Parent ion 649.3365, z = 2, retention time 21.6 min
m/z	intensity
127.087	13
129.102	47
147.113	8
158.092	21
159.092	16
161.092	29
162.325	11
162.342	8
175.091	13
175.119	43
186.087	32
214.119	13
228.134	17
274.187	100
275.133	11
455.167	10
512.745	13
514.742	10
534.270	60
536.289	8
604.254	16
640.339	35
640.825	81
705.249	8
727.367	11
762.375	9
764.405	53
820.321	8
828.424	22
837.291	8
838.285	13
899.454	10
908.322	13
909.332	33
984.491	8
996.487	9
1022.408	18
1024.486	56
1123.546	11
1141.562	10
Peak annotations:
m/z 158.092: y1-17
m/z 175.119: y1
m/z 274.187: y2
m/z 512.745: b8(2+)
m/z 514.742: y8(2+)
m/z 534.270: y4
m/z 536.289: b4
m/z 640.339: prec-18(2+)
m/z 640.825: prec-17(2+)
m/z 762.375: y6
m/z 764.405: b6
m/z 996.487: a8
m/z 1024.486: b8
m/z 1123.546: b9
m/z 1141.562: y9
First choice: RLHELDMEVR
Estimated confidence: 99%
Alternative assignments: none
PTMs: none | Error: -1.9 ppm | From protein: Paramyosin (PSYICH_LOCUS13448, A0A9P0GES1) | Organism: Psylliodes chrysocephalus | Stretches of unproven order: H3-E4, L5-D6, M7-E8

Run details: Origin (species): Psylliodes chrysocephalus. Conditions of this sample: material: whole body, adult females (pool of 4). Protease used: trypsin. The mass spectrometer used was Q Exactive, with HCD as the fragmentation method.